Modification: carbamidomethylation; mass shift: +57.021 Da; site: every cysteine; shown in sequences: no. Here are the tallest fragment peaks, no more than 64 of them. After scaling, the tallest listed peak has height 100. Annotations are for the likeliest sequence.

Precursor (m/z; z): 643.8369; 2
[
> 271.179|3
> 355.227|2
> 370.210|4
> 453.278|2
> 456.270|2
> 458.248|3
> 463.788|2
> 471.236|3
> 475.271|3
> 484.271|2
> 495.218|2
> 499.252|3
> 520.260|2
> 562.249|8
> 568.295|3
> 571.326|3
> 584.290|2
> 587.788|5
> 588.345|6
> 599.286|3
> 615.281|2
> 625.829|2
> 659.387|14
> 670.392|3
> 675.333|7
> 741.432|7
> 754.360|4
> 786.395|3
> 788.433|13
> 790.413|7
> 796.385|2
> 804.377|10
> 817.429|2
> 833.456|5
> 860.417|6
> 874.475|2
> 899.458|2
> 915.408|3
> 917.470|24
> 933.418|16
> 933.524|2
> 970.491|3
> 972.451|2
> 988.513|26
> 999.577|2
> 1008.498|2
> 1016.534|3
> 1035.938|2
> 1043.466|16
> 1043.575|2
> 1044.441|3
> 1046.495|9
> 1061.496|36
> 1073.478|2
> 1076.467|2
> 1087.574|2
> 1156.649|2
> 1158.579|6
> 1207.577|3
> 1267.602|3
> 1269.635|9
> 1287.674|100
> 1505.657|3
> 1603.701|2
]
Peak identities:
mz,ion
370.210,b5
475.271,y4
499.252,b6
571.326,y5-NH3
588.345,y5
659.387,y6
788.433,y7
899.458,b10
917.470,y8
970.491,y9-H2O
988.513,y9
1087.574,y10
Best candidate: AGAVAQ(+0.98)EALSNVR - 0.99
Mods: deamidation on Q6
Chemical formula: C53H91N17O20
Theoretical neutral mass: 1285.6626 Da
Matched intensity: 24%
Bonds covered: 8 of 12
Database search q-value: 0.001
Measured neutral mass: 1285.659 Da
Order taken from the database: A1-A3, N11-R13

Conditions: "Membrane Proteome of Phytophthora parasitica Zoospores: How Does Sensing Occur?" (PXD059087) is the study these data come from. The biological material was derived from Phytophthora nicotianae. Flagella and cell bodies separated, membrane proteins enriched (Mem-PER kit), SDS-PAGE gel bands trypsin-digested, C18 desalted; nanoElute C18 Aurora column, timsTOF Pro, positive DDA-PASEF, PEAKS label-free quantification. Conditions of this sample: material: zoospore flagella membrane fraction; time: zoospore stage; medium: V8 liquid medium, then 2% water agar for 7 days, zoospores released in water; extract: membrane-enriched (Mem-PER), SDS-PAGE gel band in-gel tryptic digest. The proteins underwent trypsin digestion. The data come from timsTOF Pro.